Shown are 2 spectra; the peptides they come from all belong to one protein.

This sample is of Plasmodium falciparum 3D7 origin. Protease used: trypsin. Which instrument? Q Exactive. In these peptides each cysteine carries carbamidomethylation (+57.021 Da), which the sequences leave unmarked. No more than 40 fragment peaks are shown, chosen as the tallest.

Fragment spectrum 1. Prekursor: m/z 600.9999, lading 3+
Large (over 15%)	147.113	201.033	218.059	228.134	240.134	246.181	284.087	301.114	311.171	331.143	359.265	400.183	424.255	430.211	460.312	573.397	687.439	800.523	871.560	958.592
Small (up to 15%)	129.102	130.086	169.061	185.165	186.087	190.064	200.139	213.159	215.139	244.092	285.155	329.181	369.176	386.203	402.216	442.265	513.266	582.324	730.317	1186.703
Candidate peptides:
1) GCIVGQDLSALNLTLVK, confident, 99%
Matched peaks: y1 at 147.113; y2 at 246.181; y3 at 359.265; y4 at 460.312; y5 at 573.397; y6 at 687.439; y7 at 800.523; y8 at 871.560; y9 at 958.592; y11 at 1186.703; b2 at 218.059; b3 at 331.143; b4 at 430.211; b7 at 730.317; y1-H2O at 129.102; y1-NH3 at 130.086; a2 at 190.064; a4 at 402.216; IV-CO internal at 185.165; GQ internal at 186.087; LN-CO internal at 200.139; IV internal at 213.159; LT internal at 215.139; LN internal at 228.134; QD internal at 244.092; VGQ internal at 285.155; GQD internal at 301.114; NLT-H2O internal at 311.171; NLT internal at 329.181; SALN internal at 386.203; VGQD internal at 400.183; LNLT internal at 442.265

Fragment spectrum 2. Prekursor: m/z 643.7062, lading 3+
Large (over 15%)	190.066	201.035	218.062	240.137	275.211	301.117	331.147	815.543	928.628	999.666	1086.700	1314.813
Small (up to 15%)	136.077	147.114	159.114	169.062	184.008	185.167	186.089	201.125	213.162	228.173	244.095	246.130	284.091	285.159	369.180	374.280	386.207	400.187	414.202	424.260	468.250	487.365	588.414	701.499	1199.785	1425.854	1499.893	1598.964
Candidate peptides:
1) GCIVGQDLSALNLTLVKK, fairly confident, 90%
Matched peaks: y1 at 147.114; y2 at 275.211; y3 at 374.280; y4 at 487.365; y5 at 588.414; y6 at 701.499; y7 at 815.543; y8 at 928.628; y9 at 999.666; y10 at 1086.700; y11 at 1199.785; y12 at 1314.813; y14 at 1499.893; y15 at 1598.964; b2 at 218.062; b3 at 331.147; y13-NH3 at 1425.854; a2 at 190.066; IV-CO internal at 185.167; GQ internal at 186.089; LS internal at 201.125; IV internal at 213.162; VK internal at 228.173; QD internal at 244.095; VGQ internal at 285.159; GQD internal at 301.117; SALN internal at 386.207; VGQD internal at 400.187; GQDL internal at 414.202

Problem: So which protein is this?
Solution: 40S ribosomal protein S6 (PF3D7_1342000, Q8IDR9).

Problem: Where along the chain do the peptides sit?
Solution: GCIVGQDLSALNLTLVK (99-115), GCIVGQDLSALNLTLVKK (99-116).

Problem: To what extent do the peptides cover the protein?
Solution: 6% (18 of 306 residues).